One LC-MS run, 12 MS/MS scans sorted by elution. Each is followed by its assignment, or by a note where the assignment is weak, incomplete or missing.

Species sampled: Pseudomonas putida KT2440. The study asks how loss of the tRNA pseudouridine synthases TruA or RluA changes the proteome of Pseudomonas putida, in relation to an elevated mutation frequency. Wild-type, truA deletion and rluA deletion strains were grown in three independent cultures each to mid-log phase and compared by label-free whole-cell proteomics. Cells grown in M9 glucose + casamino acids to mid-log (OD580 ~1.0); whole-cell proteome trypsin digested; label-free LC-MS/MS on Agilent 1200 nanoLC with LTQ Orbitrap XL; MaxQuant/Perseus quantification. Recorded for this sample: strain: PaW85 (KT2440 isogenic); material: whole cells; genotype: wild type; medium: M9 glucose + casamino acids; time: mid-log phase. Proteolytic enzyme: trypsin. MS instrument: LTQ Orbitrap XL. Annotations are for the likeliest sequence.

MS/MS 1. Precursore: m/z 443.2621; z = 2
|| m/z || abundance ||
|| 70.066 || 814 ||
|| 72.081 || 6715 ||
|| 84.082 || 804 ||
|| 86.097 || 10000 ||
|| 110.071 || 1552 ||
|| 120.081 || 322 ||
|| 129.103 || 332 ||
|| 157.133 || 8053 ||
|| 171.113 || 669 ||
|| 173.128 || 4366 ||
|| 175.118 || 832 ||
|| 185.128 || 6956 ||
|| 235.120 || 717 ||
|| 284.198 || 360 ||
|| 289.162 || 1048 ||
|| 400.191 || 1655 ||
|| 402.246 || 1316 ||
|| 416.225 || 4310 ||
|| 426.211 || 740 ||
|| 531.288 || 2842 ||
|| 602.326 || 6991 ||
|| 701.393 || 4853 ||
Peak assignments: 175.118 -> y1, 289.162 -> y3, 402.246 -> y4, 531.288 -> y5, 602.326 -> y6, 701.393 -> y7, 185.128 -> b2, 284.198 -> b3, 157.133 -> a2, 171.113 -> internal VA, 72.081 -> imm V, 86.097 -> imm L/I
Peptide call: ALVAELGGR
Chance of being right: 75%
Next best: AIVAELGGR (25%)
Mass alone cannot separate the I and L versions.

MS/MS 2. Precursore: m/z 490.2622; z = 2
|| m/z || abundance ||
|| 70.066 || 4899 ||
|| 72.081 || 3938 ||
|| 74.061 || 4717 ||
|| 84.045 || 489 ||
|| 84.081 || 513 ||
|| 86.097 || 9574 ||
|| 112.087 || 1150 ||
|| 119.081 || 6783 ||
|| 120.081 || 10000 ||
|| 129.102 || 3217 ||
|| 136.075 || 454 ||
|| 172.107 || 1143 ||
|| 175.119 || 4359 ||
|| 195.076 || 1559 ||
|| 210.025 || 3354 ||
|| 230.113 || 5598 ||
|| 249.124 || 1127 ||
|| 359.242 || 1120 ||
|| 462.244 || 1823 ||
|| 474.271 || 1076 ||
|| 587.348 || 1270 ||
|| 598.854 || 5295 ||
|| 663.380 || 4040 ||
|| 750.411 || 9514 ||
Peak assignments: 175.119 -> y1, 359.242 -> y3, 474.271 -> y4, 587.348 -> y5, 750.411 -> y6, 230.113 -> b2, 74.061 -> a1, 84.045 -> imm Q-NH3, 86.097 -> imm L/I, 112.087 -> imm R-NH3, 136.075 -> imm Y
Peptide call: TQYLDALR
Chance of being right: 99%
PTMs: none; From protein: Biosynthetic arginine decarboxylase (speA, Q88QC7); Residues: 619-626; Residues whose order the peaks leave open: T1-Q2, A6-L7

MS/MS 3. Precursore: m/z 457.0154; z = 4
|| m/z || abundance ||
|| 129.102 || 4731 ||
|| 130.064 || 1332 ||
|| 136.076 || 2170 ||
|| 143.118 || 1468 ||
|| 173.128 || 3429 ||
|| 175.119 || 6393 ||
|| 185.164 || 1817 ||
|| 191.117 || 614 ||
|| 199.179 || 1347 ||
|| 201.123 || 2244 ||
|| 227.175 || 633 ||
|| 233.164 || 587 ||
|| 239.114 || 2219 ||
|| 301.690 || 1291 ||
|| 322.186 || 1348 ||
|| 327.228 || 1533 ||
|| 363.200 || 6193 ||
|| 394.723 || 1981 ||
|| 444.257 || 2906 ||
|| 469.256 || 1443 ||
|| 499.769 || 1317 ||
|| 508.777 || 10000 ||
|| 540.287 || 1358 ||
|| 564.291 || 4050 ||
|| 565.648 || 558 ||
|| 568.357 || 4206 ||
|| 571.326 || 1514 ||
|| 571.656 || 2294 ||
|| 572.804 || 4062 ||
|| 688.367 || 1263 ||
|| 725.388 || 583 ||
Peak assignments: 175.119 -> y1, 301.690 -> y5 2+, 394.723 -> y7 2+, 444.257 -> y8 2+, 508.777 -> y9 2+, 572.804 -> y10 2+, 571.326 -> y15 3+, 227.175 -> b2, 568.357 -> b5, 499.769 -> y9-H2O 2+, 564.291 -> y10-NH3 2+, 199.179 -> a2, 571.656 -> y15 3+ isotope
Peptide call: LLRGQLQEVADRLASR
Chance of being right: 99%
PTMs: none; From protein: Serine--tRNA ligase (serS, Q88FT2); Residues: 6-21; Residues whose order the peaks leave open: R3-Q5, A10-D11, R12-S15

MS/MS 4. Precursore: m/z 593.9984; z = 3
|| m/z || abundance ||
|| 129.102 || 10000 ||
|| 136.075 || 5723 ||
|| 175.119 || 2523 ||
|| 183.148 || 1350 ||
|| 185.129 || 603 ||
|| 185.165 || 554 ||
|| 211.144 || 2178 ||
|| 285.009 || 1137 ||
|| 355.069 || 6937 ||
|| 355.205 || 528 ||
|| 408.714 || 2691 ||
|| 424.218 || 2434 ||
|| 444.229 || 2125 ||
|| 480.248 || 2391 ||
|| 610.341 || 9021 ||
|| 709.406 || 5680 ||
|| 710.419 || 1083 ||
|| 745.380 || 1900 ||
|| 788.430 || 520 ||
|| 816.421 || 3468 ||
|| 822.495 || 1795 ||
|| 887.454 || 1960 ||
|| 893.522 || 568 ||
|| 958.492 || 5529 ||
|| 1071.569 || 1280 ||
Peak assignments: 175.119 -> y1, 610.341 -> y5, 709.406 -> y6, 355.205 -> y6 2+, 822.495 -> y7, 893.522 -> y8, 745.380 -> b7, 816.421 -> b8, 408.714 -> b8 2+, 887.454 -> b9, 444.229 -> b9 2+, 958.492 -> b10, 1071.569 -> b11, 185.129 -> internal AL
Peptide call: RMIGVMGAAALVGLHQR
Chance of being right: 65%
Next best: RMLGVMGAAALVGLHQR (25%)
Mass alone cannot separate the I and L versions.

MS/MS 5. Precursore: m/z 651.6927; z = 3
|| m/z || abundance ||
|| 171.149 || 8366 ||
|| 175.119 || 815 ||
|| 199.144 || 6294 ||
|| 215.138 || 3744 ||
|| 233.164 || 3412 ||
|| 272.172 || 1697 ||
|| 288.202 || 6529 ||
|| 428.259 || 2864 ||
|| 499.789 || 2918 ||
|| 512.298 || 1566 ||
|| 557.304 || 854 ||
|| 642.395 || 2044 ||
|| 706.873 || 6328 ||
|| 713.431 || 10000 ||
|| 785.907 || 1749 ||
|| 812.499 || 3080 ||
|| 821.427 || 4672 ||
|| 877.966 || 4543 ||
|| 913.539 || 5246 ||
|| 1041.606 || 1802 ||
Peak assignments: 175.119 -> y1, 288.202 -> y2, 706.873 -> y12 2+, 785.907 -> y14 2+, 821.427 -> y15 2+, 877.966 -> y16 2+, 199.144 -> b2, 171.149 -> a2
Peptide call: VVIASAPELEKINADDLR
Chance of being right: 90%
PTMs: none; From protein: Protein ClpV1 (clpV, Q88IA4); Residues: 140-157; Residues whose order the peaks leave open: S5-A6, P7-D16

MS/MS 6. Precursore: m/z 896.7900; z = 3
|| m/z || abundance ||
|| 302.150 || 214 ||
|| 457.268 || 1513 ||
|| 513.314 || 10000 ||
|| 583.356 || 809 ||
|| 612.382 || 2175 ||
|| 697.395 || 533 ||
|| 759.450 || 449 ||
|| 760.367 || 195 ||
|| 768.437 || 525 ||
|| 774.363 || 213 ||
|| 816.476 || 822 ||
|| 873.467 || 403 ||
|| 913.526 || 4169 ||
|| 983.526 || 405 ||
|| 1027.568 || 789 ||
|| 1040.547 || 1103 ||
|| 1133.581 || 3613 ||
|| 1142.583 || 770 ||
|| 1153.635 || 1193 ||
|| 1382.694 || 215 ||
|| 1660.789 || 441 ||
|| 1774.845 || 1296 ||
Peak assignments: 513.314 -> y4, 612.382 -> y5, 759.450 -> y6, 816.476 -> y7, 913.526 -> y8, 457.268 -> y8 2+, 1027.568 -> y9, 1142.583 -> y10, 583.356 -> b5, 697.395 -> b6, 768.437 -> b7, 983.526 -> b9, 1040.547 -> b10, 1153.635 -> b11, 1382.694 -> b13, 1660.789 -> b15, 1774.845 -> b16, 302.150 -> internal PGF
Peptide call: RAELLNAQSGINDYDNPGFVPLQR via the M+1 peak
Chance of being right: 85%
Next best: RAELLNAQSGIDDYDNPGFVPLQR (5%)
More than one peptide fits the precursor and some of the fragments.
PTMs: none; Residues whose order the peaks leave open: R1-L5, Q8-S9, N12-D13, P21-R24

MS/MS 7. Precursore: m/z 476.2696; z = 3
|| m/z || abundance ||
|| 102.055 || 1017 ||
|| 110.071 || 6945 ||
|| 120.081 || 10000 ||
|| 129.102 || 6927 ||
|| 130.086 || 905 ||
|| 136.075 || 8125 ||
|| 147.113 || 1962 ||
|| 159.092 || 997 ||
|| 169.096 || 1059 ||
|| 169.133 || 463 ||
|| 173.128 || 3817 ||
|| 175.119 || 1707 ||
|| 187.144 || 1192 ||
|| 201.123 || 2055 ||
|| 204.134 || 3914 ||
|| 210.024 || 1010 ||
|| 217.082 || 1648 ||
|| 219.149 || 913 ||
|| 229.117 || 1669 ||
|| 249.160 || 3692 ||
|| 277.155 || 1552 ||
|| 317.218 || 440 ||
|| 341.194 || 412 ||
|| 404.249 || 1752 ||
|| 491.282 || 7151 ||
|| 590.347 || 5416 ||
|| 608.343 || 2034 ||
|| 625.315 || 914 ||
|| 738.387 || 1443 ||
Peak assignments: 147.113 -> y1, 204.134 -> y2, 317.218 -> y3, 404.249 -> y4, 491.282 -> y5, 590.347 -> y6, 277.155 -> b2, 738.387 -> b7, 129.102 -> y1-H2O, 130.086 -> y1-NH3, 249.160 -> a2, 173.128 -> internal VT-CO, 201.123 -> internal VT, 120.081 -> imm F, 136.075 -> imm Y
Peptide call: YIFVTGGVVSSLGK
Chance of being right: 99%
PTMs: none; From protein: CTP synthase (pyrG, Q88MG1); Residues: 4-17; Residues whose order the peaks leave open: Y1-I2, F3-G7

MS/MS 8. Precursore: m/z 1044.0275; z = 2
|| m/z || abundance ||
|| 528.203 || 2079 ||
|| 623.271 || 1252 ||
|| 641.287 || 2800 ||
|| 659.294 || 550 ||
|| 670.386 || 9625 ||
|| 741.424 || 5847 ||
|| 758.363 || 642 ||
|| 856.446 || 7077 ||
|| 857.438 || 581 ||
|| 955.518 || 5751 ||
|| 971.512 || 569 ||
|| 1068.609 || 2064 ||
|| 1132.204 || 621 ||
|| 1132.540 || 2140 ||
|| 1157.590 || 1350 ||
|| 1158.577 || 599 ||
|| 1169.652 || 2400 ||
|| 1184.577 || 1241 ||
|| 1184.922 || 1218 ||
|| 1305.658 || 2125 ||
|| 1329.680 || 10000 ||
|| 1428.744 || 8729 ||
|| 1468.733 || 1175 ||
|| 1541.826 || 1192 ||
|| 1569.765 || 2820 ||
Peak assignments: 670.386 -> y7, 741.424 -> y8, 856.446 -> y9, 955.518 -> y10, 1068.609 -> y11, 1169.652 -> y12, 1329.680 -> y13, 1428.744 -> y14, 1541.826 -> y15, 659.294 -> b8, 758.363 -> b9, 1132.540 -> b12, 528.203 -> b7-H2O, 641.287 -> b8-H2O
Peptide call: AADGSGSIVC[+57.0215]TLVDAPANALGK
Chance of being right: 90%
PTMs: carbamidomethylation on C10; From protein: Pilin (pilA, Q88Q62); Residues: 86-107; Residues whose order the peaks leave open: A1-S7, P16-K22

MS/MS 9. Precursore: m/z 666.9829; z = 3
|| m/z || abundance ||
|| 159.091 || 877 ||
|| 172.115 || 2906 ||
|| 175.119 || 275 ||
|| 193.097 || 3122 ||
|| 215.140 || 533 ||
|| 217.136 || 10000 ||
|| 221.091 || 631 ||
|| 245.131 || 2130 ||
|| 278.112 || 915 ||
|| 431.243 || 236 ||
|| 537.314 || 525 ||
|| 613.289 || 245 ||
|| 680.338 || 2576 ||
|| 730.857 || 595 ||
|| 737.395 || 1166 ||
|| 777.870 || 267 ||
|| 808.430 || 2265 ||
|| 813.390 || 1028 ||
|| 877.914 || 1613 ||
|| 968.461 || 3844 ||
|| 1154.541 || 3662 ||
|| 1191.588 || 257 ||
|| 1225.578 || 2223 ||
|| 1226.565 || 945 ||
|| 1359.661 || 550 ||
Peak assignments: 175.119 -> y1, 537.314 -> y4, 737.395 -> y6, 808.430 -> y7, 968.461 -> y8, 1154.541 -> y9, 1225.578 -> y10, 613.289 -> y10 2+, 777.870 -> y13 2+, 813.390 -> y14 2+, 877.914 -> y15 2+, 245.131 -> b2, 217.136 -> a2, 159.091 -> imm W
Peptide call: MLEATDLAWC[+57.0215]AAESFKR
Chance of being right: 99%
PTMs: carbamidomethylation on C10; From protein: Coenzyme A biosynthesis bifunctional protein CoaBC (dfp, Q88C96); Residues: 167-183; Residues whose order the peaks leave open: M1-L2, T5-L7, A12-E13, S14-K16

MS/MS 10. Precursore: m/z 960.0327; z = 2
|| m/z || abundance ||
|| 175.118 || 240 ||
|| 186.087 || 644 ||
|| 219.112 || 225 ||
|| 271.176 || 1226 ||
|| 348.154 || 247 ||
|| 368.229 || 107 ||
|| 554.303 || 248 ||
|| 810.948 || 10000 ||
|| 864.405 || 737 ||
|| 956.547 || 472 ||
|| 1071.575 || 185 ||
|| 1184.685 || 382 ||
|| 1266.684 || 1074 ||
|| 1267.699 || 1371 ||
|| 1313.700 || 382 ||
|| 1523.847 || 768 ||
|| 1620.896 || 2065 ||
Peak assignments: 175.118 -> y1, 956.547 -> y8, 1071.575 -> y9, 1313.700 -> y11, 1523.847 -> y13, 1620.896 -> y14, 810.948 -> y14 2+, 186.087 -> b3, 271.176 -> y2-NH3
Peptide call: GAGLPPLELDGQQLELLR
Chance of being right: 90%
PTMs: none; From protein: Aminopeptidase N (pepN, Q88LB8); Residues: 50-67; Residues whose order the peaks leave open: G1-G3, P6-L7, E8-L9, G11-L17

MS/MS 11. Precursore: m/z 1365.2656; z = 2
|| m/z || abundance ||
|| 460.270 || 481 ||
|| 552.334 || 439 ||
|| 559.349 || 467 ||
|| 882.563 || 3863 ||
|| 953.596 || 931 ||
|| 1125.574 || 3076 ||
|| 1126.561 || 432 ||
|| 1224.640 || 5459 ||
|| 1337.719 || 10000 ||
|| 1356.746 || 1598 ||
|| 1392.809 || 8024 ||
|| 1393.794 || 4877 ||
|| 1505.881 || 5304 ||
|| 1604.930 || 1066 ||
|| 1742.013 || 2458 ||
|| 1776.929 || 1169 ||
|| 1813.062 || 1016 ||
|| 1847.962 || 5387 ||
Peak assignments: 460.270 -> y4, 559.349 -> y5, 882.563 -> y8, 953.596 -> y9, 1392.809 -> y13, 1505.881 -> y14, 1742.013 -> y16, 1813.062 -> y17, 1125.574 -> b11, 1224.640 -> b12, 1337.719 -> b13, 1776.929 -> b17, 1847.962 -> b18, 1356.746 -> precursor-NH3 2+
Peptide call: VLVADNAAYAHVLPENVAPLIVELAK
Chance of being right: 90%
PTMs: none; From protein: Electron transfer flavoprotein subunit alpha (etfA, Q88F97); Residues: 57-82; Residues whose order the peaks leave open: V1-Y9, P14-V17, P19-I21, E23-K26

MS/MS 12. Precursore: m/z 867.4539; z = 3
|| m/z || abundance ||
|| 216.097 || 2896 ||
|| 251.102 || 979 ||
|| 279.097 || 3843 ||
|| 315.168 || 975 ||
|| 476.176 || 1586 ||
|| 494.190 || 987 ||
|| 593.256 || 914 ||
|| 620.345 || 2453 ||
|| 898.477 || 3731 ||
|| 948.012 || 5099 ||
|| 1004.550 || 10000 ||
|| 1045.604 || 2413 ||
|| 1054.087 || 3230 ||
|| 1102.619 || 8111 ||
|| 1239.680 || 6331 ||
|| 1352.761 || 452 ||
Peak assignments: 1045.604 -> y9, 1102.619 -> y10, 1239.680 -> y11, 620.345 -> y11 2+, 1352.761 -> y12, 898.477 -> y15 2+, 948.012 -> y16 2+, 1004.550 -> y17 2+, 1054.087 -> y18 2+, 279.097 -> b2, 494.190 -> b4, 593.256 -> b5, 476.176 -> b4-H2O, 251.102 -> a2, 216.097 -> internal SQ, 315.168 -> internal SQV
Peptide call: YDSQVLVEQWIHGPEFTIAVLR
Chance of being right: 90%
PTMs: none; From protein: D-alanine--D-alanine ligase B (ddlB, Q88N74); Residues: 181-202; Residues whose order the peaks leave open: Y1-D2, S3-Q4, E8-W10, P14-R22